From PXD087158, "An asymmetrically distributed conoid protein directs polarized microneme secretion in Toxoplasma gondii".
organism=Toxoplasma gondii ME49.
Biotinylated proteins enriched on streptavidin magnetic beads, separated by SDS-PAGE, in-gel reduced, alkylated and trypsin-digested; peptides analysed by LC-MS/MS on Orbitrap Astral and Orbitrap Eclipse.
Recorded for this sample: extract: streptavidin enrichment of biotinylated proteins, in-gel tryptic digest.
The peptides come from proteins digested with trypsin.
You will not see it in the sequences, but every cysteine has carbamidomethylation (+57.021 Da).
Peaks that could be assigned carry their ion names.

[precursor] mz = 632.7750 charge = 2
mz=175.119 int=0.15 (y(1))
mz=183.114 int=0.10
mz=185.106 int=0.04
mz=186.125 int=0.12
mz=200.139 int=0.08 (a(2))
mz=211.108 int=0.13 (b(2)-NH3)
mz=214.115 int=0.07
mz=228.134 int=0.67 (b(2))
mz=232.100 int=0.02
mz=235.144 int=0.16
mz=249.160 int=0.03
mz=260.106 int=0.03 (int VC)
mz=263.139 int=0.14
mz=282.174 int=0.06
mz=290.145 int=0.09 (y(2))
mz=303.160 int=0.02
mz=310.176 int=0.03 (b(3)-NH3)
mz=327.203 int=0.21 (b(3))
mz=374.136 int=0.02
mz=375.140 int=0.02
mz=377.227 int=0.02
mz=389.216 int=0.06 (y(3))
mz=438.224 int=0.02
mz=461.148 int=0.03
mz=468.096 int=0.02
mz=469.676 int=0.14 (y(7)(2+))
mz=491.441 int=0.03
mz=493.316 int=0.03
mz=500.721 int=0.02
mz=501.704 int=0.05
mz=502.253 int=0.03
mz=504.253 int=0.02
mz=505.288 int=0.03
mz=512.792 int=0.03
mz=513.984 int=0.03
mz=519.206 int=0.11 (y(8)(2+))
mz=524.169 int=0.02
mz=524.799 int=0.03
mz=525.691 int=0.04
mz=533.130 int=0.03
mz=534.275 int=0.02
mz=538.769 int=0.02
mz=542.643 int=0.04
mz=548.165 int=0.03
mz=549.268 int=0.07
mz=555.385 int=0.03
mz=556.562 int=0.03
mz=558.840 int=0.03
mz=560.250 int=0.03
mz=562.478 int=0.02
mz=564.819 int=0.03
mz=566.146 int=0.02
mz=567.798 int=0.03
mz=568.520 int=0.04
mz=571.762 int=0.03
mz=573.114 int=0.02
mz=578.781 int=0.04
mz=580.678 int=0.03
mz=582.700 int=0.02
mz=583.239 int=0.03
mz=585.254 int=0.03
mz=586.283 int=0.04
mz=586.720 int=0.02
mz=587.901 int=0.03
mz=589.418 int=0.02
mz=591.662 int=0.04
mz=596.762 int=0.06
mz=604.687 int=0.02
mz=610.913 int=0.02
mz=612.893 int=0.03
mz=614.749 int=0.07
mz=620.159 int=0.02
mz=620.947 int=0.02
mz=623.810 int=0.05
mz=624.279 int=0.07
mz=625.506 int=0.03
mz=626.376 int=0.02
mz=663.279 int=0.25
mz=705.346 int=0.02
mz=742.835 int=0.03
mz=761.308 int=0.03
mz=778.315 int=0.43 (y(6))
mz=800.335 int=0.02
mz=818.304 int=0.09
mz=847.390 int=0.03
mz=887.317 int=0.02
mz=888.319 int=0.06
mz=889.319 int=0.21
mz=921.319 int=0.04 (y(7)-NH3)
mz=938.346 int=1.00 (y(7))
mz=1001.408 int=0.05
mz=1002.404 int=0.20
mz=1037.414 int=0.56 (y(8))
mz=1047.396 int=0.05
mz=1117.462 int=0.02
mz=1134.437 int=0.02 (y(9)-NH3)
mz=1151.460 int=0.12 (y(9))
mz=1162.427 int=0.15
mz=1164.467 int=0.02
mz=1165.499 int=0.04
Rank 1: LNVCDNCVDR
Confidence: 0.99
Mods: only the fixed ones; Calculated mass: 1263.5336 Da; Mass error: +1.5 ppm; Share of listed intensity explained: 50%; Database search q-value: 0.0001; From protein: Acetyl-coenzyme A synthetase (TGME49_266640, A0A125YT21); Protein's organism: Toxoplasma gondii; Residues whose order the peaks leave open: D5-C7